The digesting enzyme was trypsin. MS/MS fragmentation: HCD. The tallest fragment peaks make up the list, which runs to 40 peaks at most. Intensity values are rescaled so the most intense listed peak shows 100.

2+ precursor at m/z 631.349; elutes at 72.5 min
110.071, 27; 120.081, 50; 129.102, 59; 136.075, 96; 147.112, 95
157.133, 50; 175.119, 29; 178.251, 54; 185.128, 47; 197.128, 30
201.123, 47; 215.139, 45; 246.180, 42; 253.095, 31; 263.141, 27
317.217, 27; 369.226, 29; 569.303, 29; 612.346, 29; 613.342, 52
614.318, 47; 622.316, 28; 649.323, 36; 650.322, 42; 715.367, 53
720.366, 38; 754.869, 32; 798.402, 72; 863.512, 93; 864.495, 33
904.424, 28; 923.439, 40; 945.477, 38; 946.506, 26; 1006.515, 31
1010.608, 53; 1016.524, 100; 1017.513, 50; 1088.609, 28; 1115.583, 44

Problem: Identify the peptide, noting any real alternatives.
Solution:
1. VRPTDGATFAVK, 99%

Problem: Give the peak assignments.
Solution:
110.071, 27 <unassigned>; 120.081, 50 <immonium F>; 129.102, 59 <y1-H2O>; 136.075, 96 <unassigned>; 147.112, 95 <y1>
157.133, 50 <unassigned>; 175.119, 29 <unassigned>; 178.251, 54 <unassigned>; 185.128, 47 <unassigned>; 197.128, 30 <unassigned>
201.123, 47 <unassigned>; 215.139, 45 <unassigned>; 246.180, 42 <y2>; 253.095, 31 <unassigned>; 263.141, 27 <unassigned>
317.217, 27 <y3>; 369.226, 29 <unassigned>; 569.303, 29 <b5>; 612.346, 29 <unassigned>; 613.342, 52 <unassigned>
614.318, 47 <unassigned>; 622.316, 28 <unassigned>; 649.323, 36 <unassigned>; 650.322, 42 <unassigned>; 715.367, 53 <unassigned>
720.366, 38 <unassigned>; 754.869, 32 <unassigned>; 798.402, 72 <b8>; 863.512, 93 <unassigned>; 864.495, 33 <unassigned>
904.424, 28 <unassigned>; 923.439, 40 <unassigned>; 945.477, 38 <b9>; 946.506, 26 <unassigned>; 1006.515, 31 <y10>
1010.608, 53 <unassigned>; 1016.524, 100 <unassigned>; 1017.513, 50 <unassigned>; 1088.609, 28 <unassigned>; 1115.583, 44 <b11>

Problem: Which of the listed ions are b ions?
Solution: b5, b8, b9 and b11.

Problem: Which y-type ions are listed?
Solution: y1, y2, y3 and y10.

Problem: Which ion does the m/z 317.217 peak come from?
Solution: The m/z 317.217 peak is y3, meaning the last 3 residues (AVK), charge 1+.

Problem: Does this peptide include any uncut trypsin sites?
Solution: The peptide contains none.